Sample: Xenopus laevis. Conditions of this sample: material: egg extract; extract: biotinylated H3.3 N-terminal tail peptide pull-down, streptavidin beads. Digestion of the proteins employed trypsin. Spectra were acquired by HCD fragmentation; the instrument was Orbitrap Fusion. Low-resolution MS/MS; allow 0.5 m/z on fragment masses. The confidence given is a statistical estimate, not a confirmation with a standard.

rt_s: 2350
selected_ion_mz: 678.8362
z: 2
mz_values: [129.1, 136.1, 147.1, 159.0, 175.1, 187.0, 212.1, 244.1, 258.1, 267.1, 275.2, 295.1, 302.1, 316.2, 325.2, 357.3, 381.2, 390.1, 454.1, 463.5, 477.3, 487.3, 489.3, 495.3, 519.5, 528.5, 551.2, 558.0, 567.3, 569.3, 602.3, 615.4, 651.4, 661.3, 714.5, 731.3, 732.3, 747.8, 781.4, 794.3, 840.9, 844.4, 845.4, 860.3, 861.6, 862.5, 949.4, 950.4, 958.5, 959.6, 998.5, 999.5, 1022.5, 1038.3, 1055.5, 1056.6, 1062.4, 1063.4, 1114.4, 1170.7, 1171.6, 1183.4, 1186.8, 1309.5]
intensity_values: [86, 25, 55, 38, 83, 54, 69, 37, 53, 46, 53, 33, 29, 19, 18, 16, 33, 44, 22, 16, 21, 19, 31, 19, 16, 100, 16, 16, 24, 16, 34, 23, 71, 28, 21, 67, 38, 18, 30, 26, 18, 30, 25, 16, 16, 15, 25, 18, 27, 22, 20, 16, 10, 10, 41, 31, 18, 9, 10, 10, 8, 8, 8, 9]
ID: ADDPNIELVDQK (confidence 99%)
Formula: C57H93N15O23 | Theoretical neutral mass: 1355.6569 Da | Precursor mass error: +0.7 ppm | Share of listed intensity explained: 50% | Bond coverage: 10 of 11
Identified fragments: y9++ at 528.5 | y1-H2O+ at 129.1 | y6+ at 731.3 | y1+ at 147.1 | b2+ at 187.0 | y2-NH3+ at 258.1 | y2+ at 275.2 | y3+ at 390.1 | y9+ at 1055.5 | a2+ at 159.0 | y6+ iso1 at 732.3 | y5+ at 602.3 | b4-H2O+ at 381.2 | y4+ at 489.3 | y9+ iso1 at 1056.6 | y7+ at 844.4 | b3+ at 302.1 | y8+ at 958.5 | b9-H2O+ at 949.4 | b5-H2O+ at 495.3 | b9-H2O+ iso1 at 950.4 | y6-H2O++ at 357.3 | y10+ at 1170.7 | y10+ iso1 at 1171.6